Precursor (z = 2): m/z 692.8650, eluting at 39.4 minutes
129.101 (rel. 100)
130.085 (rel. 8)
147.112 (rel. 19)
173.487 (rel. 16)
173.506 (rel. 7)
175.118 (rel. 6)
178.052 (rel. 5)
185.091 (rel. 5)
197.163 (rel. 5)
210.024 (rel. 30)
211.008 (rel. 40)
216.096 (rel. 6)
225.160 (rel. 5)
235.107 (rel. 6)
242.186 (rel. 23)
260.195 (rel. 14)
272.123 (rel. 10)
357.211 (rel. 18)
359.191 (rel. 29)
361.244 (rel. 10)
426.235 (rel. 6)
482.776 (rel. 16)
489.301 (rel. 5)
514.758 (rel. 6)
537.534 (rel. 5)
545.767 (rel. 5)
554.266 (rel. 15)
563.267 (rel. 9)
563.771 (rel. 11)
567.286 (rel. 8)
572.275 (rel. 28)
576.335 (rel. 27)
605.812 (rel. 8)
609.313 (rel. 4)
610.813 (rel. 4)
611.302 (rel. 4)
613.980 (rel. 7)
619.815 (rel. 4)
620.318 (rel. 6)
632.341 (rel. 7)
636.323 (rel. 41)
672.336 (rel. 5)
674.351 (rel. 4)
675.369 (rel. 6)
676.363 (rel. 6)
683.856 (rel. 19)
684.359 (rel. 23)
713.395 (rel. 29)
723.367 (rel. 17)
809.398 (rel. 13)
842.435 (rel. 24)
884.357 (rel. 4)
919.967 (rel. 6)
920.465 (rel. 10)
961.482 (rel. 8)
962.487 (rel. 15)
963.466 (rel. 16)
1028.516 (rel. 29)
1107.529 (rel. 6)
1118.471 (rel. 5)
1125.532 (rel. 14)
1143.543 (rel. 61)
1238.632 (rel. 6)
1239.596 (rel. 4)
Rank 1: LKDWEHSQTLK
Estimated probability: 99%
Could also be: none
Chemical formula: C62H97N17O19 | Explained intensity: 65% | Backbone bonds with an ion: 10 of 10 | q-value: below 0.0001 | Source protein: Macrophage scavenger receptor types I and II (Msr1, P30204) | Organism: Mus musculus | Measured neutral mass: 1383.715 Da | Order not shown by the fragments: none
Ion assignments:
129.101 y1-H2O
1143.543 y9
636.323 y10 2+
713.395 y6
1028.516 y8
572.275 y9 2+
576.335 y5
842.435 y7
242.186 b2
684.359 precursor-NH3 2+
147.112 y1
683.856 precursor-H2O 2+
357.211 b3
554.266 b9-H2O 2+
260.195 y2
1125.532 b9
809.398 b6
563.771 b9 2+ 13C
361.244 y3
563.267 b9 2+
130.085 y1-NH3
514.758 y8 2+
1238.632 b10
216.096 SQ internal
1107.529 b9-H2O
620.318 b10 2+ 13C
489.301 y4
672.336 b5
225.160 b2-NH3
619.815 b10 2+
611.302 b10-NH3 2+
610.813 b10-H2O 2+

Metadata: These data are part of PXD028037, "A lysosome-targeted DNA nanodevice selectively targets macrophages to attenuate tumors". Origin (species): Mus musculus. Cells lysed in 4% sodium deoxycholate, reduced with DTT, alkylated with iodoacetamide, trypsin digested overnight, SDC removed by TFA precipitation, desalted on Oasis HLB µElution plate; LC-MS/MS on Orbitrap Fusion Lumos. The peptides come from proteins digested with trypsin. Fragment spectra were generated by HCD and measured on Orbitrap Fusion Lumos.